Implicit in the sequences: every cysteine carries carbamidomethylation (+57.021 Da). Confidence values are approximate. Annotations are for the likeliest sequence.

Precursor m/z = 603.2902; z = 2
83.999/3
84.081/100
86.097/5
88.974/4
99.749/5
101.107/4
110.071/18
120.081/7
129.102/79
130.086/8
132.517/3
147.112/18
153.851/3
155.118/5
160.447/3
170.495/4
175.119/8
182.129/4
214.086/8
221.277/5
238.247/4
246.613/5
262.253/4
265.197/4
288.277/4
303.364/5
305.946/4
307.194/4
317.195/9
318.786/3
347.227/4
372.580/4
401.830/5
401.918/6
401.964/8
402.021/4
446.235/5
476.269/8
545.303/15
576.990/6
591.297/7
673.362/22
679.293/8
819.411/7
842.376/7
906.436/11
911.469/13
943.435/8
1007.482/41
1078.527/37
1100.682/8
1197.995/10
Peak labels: 175.119 -> y1 +R, 317.195 -> y3 +AA, 446.235 -> y4 +E, 545.303 -> y5 +V, 673.362 -> y6 +Q, 911.469 -> y8 +TH, 110.071 -> H immonium, 120.081 -> F immonium
Candidate peptides:
* FM(+15.99)THQVEAAR, 0.99
Mods: oxidation on M2; Theoretical neutral mass: 1204.5659 Da; Precursor mass error: -0.0 ppm; Intensity explained: 16%; Bonds covered: 6 of 9; Observed mass: 1204.566 Da; Stretches of unproven order: F1-M2, T3-H4
Probable second peptide in the scan: KATSDLDETVK (2+), giving 147.112 -> y1, 347.227 -> y3, 476.269 -> y4, 591.297 -> y5, 819.411 -> y7, 906.436 -> y8, 1007.482 -> y9, 1078.527 -> y10

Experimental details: The material is from Schistosoma mansoni. Sample details: material: esophageal fragment of adult worm; time: adult, 45 days after mouse infection. Protein cleavage by trypsin. Measured on Q Exactive HF.